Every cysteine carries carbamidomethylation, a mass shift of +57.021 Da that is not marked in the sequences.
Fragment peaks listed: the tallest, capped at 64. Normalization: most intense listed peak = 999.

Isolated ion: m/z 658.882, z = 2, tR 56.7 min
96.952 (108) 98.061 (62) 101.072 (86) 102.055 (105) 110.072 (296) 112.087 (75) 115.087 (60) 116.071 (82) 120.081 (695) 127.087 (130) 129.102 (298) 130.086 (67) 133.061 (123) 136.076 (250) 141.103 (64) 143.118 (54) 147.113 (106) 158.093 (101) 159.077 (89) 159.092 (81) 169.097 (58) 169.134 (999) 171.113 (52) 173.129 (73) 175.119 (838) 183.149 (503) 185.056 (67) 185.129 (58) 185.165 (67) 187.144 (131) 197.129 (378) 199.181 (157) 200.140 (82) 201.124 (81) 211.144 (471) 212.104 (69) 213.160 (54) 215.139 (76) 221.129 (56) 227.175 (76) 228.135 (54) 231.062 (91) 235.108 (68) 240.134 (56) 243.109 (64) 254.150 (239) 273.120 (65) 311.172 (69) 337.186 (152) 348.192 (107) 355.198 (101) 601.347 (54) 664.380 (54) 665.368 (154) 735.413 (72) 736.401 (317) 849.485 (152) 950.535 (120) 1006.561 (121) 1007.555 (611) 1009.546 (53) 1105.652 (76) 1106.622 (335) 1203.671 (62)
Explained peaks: y1 175.119 | y5 665.368 | y6 736.401 | y7 849.485 | y8 950.535 | y9 1007.555 | y10 1106.622 | y11 1203.671 | b2 211.144 | y1-NH3 158.093 | y2-NH3 273.120 | a2 183.149 | int(PVG) 254.150 | int(IAY) 348.192 | int(PVGT) 355.198 | immonium R-NH3 112.087 | immonium Y 136.076
Candidates, best first: {"LPVGTIAYLVN[Deamidated]R": "firm"}
Modified residues: deamidation on N11
Formula: C61H101N15O17
Theoretical neutral mass: 1315.7500 Da
Matched intensity: 43%
Backbone bonds with an ion: 8 of 11
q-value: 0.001
Order not fixed by the main ion series: Y8-N11

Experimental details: The sample was digested using trypsin. How were the ions fragmented? By HCD.